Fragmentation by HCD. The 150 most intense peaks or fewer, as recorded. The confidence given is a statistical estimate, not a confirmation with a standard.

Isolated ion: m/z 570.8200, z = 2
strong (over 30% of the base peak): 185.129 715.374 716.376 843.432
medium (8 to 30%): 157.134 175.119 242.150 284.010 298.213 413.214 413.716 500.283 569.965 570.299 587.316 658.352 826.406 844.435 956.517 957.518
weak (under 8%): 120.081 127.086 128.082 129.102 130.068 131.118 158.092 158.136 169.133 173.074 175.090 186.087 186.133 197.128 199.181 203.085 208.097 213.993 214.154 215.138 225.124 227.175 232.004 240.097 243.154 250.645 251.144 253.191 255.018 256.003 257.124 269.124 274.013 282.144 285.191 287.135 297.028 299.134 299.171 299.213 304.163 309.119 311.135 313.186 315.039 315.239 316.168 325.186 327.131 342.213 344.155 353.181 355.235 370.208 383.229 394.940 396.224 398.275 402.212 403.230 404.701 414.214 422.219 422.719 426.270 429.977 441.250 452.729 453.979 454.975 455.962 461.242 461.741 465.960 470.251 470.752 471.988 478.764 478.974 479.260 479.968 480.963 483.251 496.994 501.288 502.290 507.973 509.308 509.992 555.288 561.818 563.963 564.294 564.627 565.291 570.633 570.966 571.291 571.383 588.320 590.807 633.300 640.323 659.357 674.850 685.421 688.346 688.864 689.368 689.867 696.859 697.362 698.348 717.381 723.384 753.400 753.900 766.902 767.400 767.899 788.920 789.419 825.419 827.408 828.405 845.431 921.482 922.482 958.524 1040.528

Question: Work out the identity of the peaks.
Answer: 715.374 is y7; 843.432 is y8; 716.376 is y7 13C; 185.129 is b2; 157.134 is a2; 500.283 is y4; 587.316 is y5; 242.150 is internal LQ; 844.435 is y8 13C; 413.214 is y8-H2O^2; 826.406 is y8-NH3; 956.517 is y9; 658.352 is y6; 175.119 is y1; 298.213 is b3; 413.716 is y8-H2O^2 13C; 957.518 is y9 13C; 827.408 is y8-NH3 13C; 588.320 is y5 13C; 717.381 is y7 13C2; 501.288 is y4 13C; 659.357 is y6 13C; 825.419 is y8-H2O; 845.431 is y8 13C2; 470.251 is y9-NH3^2; 422.219 is y8^2; 243.154 is internal LQ 13C; 186.133 is b2 13C; 304.163 is y2; 199.181 is internal LL-CO; 299.171 is internal LQG; 697.362 is y7-H2O; 478.764 is y9^2; 828.405 is y8-NH3 13C2; 355.235 is internal LLQ; 414.214 is y8-H2O^2 13C2; 426.270 is b4; 257.124 is internal QGA; 370.208 is internal LQGA; 158.136 is a2 13C; 227.175 is internal LL; 470.752 is y9-NH3^2 13C; 422.719 is y8^2 13C; 958.524 is y9 13C2; 299.213 is b3 13C; 214.154 is internal LQ-CO; 403.230 is y3; 698.348 is y7-NH3; 158.092 is y1-NH3; 169.133 is internal PV-CO; 197.128 is internal PV; 186.087 is internal QG; 287.135 is y2-NH3; 561.818 is precursor-H2O^2; 344.155 is internal QGAS; 398.275 is a4; 502.290 is y4 13C2

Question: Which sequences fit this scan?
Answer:
1. ALLQGASPVER (good, 90%)

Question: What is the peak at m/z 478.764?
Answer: Ion y9^2 is the peak at m/z 478.764: the last 9 residues (LQGASPVER), charge 2+.

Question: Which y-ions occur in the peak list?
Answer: y1, y2, y3, y4, y5, y6, y7, y8 and y9.

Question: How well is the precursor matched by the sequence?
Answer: The mass error is -3.9 ppm, as the calculated m/z is 570.8222.

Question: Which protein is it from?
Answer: Engulfment and cell motility protein 3 (ELMO3, Q96BJ8), residues 237 to 247.